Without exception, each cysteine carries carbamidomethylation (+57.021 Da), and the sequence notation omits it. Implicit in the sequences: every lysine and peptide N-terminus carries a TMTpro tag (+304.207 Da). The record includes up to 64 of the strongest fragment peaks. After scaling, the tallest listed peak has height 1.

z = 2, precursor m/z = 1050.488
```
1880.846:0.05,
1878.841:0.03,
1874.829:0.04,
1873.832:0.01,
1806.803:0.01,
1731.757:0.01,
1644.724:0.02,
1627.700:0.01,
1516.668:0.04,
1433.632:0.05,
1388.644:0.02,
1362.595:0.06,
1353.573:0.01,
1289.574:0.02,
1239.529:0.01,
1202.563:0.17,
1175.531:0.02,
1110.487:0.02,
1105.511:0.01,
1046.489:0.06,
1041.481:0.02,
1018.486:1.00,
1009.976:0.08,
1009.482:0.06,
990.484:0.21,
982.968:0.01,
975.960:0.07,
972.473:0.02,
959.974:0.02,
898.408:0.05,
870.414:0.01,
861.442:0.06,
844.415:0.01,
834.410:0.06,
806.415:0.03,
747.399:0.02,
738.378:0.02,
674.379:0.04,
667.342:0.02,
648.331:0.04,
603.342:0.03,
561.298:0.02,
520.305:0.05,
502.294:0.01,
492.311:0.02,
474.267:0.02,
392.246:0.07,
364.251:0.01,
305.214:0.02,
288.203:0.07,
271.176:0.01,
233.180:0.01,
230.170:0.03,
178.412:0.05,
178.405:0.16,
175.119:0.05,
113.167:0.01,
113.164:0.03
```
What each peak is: precursor-CH4SO(2+) = 1018.486; y9 = 990.484; y11 = 1202.563; b1 = 392.246; y2 = 288.203; b5-CH4SO = 834.410; y8 = 861.442; y12 = 1362.595; b7-CH4SO = 1046.489; b5 = 898.408; b2 = 520.305; y13 = 1433.632; y1 = 175.119; y6 = 648.331; y14-CH4SO = 1516.668; b4-CH4SO = 674.379; b3-CH4SO = 603.342; b3 = 667.342; a2 = 492.311; b7 = 1110.487; y5 = 561.298; precursor-H2O(2+) = 1041.481; y9-H2O = 972.473; b4 = 738.378; y4 = 474.267; b9-CH4SO = 1289.574; tag ion = 305.214; b10-CH4SO = 1388.644; b8-CH4SO = 1175.531; y7 = 747.399; y15-CH4SO = 1644.724; a5 = 870.414; y10 = 1105.511; a1 = 364.251; y8-NH3 = 844.415; y2-NH3 = 271.176; b2-H2O = 502.294; b9 = 1353.573; b8 = 1239.529
Possible identities: {"SQM[Oxidation]ACPDENVSSGELR": "firm, 99%"}
Formula: C77[13C]7H139N23[15N]2O33S2
Bonds covered: 14 of 15
Protein match: CDK5 regulatory subunit-associated protein 2 (CDK5RAP2, Q96SN8)
Location: 245-260
Organism: Homo sapiens
Measured neutral mass: 2098.961 Da
Residues whose order the peaks leave open: G13-E14

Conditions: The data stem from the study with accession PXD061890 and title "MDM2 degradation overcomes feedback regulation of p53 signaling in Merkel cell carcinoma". Species: Homo sapiens. The protease used was trypsin. Instrument used: Orbitrap Fusion Lumos. Fragmentation used: HCD.